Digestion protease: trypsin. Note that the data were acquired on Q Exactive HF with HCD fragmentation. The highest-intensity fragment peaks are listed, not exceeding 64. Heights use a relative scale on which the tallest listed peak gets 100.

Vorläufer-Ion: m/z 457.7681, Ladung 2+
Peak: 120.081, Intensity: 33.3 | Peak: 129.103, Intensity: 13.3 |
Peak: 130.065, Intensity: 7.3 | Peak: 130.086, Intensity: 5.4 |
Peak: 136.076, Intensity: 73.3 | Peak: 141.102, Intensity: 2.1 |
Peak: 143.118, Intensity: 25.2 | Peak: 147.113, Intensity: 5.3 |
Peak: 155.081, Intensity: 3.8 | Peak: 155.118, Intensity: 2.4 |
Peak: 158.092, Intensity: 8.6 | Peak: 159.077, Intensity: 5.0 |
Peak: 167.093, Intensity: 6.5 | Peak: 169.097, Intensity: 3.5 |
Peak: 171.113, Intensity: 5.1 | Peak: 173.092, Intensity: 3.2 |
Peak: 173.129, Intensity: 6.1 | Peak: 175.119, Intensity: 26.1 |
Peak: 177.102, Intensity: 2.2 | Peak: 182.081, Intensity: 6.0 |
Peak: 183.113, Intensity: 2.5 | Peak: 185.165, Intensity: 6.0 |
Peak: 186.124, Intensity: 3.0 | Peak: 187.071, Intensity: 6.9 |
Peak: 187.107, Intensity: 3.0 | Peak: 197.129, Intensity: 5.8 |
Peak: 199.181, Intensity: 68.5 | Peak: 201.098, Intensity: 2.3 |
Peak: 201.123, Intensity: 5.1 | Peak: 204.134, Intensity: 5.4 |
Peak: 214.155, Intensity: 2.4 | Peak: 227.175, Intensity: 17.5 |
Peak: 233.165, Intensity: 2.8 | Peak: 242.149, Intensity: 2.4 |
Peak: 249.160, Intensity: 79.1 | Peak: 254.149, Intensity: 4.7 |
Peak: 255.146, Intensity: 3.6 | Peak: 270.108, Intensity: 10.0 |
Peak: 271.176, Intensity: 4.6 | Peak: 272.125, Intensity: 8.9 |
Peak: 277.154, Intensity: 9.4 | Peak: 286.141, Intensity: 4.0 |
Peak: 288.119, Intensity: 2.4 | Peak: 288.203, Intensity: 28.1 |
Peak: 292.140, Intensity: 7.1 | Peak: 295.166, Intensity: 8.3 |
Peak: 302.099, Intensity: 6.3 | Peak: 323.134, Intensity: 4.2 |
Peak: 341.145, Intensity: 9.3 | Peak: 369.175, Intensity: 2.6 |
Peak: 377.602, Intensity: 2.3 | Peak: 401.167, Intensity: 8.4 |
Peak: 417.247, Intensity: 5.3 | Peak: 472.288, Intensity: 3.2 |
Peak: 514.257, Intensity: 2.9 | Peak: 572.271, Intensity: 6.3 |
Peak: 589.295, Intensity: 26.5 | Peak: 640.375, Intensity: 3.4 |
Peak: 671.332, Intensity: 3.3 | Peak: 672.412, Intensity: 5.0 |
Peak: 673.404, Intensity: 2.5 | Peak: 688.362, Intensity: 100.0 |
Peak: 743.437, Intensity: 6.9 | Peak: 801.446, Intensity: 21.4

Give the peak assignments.
175.119  y1 +R
288.203  y2 +L
417.247  y3 +E
589.295  y4 +D(+57.02)
688.362  y5 +V
801.446  y6 +I
227.175  b2 +LI
158.092  y1-NH3
271.176  y2-NH3
572.271  y4-NH3
671.332  y5-NH3
199.181  a2
272.125  int. VD(+57.02)
302.099  int. D(+57.02)E
401.167  int. VD(+57.02)E

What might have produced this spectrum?
  LIVD(+57.02)ELR (90%)

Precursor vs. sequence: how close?
The expected m/z is 457.7689, making the error -1.8 ppm.

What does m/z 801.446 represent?
The peak at m/z 801.446 is assigned to y6, which represents the last 6 residues (IVDELR), charge 1+.

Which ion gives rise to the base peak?
The peak at m/z 688.362 is y5: the last 5 residues (VDELR), charge 1+.